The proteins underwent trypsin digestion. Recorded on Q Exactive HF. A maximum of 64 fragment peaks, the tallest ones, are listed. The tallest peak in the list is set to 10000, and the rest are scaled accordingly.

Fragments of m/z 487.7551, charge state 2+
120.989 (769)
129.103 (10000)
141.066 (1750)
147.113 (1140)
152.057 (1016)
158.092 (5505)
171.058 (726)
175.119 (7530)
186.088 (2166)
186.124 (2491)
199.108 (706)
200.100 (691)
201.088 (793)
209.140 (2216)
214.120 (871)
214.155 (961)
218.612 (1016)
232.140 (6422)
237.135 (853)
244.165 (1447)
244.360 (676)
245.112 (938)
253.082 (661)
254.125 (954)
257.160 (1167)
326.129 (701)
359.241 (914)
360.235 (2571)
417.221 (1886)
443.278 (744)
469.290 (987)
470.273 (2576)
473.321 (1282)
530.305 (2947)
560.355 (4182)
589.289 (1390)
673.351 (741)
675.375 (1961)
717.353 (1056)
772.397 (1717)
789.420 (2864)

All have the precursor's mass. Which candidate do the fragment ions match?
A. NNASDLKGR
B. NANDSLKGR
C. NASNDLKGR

NANDSLKGR, candidate B.

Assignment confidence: very high
Fragment assignments: 175.12 y(1); 232.14 y(2); 360.24 y(3); 473.32 y(4); 560.36 y(5); 675.38 y(6); 789.42 y(7); 186.09 b(2); 772.40 y(7)-NH3; 158.09 a(2); 186.12 int. KG